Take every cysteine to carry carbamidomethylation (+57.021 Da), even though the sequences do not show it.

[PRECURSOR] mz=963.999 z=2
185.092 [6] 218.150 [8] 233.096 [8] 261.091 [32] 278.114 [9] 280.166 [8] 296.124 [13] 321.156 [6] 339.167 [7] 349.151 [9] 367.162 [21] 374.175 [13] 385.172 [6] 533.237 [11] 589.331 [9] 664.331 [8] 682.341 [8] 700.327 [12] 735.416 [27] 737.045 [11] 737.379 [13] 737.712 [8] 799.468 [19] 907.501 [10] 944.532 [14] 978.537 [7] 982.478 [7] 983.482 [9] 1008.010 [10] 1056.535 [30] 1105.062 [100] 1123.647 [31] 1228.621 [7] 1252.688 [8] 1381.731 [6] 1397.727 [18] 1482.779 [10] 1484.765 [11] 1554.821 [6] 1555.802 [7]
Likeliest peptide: MEIATEEPLNPIKQDAK (prob. 0.99)
Modified residues: none | Elemental formula: C83H139N21O29S | Share of listed intensity explained: 25% | Backbone bonds with an ion: 9 of 16 | Protein match: inorganic diphosphatase (LOC100756805, A0A8C2M1F1) | Position in protein: 101-117 | Observed mass: 1925.983 Da | Order not shown by the fragments: M1-E2, P8-N10, P11-I12, K13-D15, A16-K17
Peak labels: 218.150 -> y2; 233.096 -> a2; 261.091 -> b2; 374.175 -> b3; 589.331 -> y5; 799.468 -> y7; 1123.647 -> y10; 1252.688 -> y11; 1381.731 -> y12; 1482.779 -> y13

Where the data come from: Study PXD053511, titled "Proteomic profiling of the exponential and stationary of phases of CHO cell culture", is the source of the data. This sample is of Cricetulus griseus origin. Sample conditions: strain: CHO-K1GS (non-antibody producing); material: cell pellet; medium: CD FortiCHO with 4 mM L-glutamine; treatment: cycloheximide before harvest; dose: 100 µg/ml for 5 min; time: 96 h (exponential phase). Protein digestion was performed with trypsin. The instrument in this experiment was Orbitrap Eclipse; ions were fragmented by HCD.